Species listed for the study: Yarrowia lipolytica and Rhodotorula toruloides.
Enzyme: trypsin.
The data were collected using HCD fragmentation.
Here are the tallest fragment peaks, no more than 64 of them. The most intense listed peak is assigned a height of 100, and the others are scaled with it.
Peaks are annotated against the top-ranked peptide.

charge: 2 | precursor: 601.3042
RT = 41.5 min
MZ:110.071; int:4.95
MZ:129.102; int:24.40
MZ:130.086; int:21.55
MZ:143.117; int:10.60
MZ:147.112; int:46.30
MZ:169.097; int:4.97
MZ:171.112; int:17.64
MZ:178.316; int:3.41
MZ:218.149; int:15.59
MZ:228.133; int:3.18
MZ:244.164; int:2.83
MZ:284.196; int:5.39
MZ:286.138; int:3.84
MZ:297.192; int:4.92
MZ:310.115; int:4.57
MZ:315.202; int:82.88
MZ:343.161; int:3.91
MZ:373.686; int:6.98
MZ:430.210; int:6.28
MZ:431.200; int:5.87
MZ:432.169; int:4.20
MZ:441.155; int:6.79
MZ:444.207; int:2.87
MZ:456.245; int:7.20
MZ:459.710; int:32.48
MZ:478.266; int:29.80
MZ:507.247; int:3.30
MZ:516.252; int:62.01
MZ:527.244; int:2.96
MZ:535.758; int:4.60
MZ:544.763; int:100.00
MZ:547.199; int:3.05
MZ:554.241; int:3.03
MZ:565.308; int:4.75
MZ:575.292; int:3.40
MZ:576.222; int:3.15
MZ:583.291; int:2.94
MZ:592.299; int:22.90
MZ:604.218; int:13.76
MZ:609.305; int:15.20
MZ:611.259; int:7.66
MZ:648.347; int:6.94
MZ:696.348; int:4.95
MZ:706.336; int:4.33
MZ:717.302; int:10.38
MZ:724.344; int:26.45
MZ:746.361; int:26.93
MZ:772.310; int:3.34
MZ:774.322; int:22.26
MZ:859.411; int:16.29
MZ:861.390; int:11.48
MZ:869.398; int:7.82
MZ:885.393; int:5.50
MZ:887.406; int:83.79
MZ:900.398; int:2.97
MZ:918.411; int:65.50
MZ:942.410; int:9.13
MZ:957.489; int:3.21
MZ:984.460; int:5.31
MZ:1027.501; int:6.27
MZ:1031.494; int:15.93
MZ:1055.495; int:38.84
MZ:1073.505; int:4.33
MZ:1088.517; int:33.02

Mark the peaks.
y1+ +K (147.112), y2+ +A (218.149), y3+ +P (315.202), y4+ +Y (478.266), y5+ +M (609.305), y6+ +H (746.361), y6++ (373.686), y7+ +D (861.390), y7++ (431.200), y8+ +G (918.411), y8++ (459.710), y9+ +L (1031.494), y9++ (516.252), y10+ +G (1088.517), y10++ (544.763), b2+ +LG (171.112), b3+ +L (284.196), b5+ +GD (456.245), b7+ +HM (724.344), b8+ +Y (887.406), b8++ (444.207), b9+ +P (984.460), b10+ +A (1055.495), y1-H2O+ (129.102), y1-NH3+ (130.086), y3-H2O+ (297.192), y8-H2O+ (900.398), y9-H2O++ (507.247), y10-H2O++ (535.758), b6-H2O+ (575.292), b7-H2O+ (706.336), b8-H2O+ (869.398), a2+ (143.117), a7+ (696.348), a8+ (859.411), a10+ (1027.501), p-H2O++ (592.299), int. PA (169.097), int. GLG (228.133), int. LGD (286.138), int. GDH (310.115), int. GLGD (343.161), int. HMY (432.169), int. GDHM (441.155), int. DHMY (547.199), imm(H) (110.071)

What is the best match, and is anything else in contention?
LGLGDHMYPAK
Confidence: 99%
Competing matches: none found

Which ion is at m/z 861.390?
You are looking at y7+ at m/z 861.390, which corresponds to the last 7 residues (DHMYPAK), charge 1+.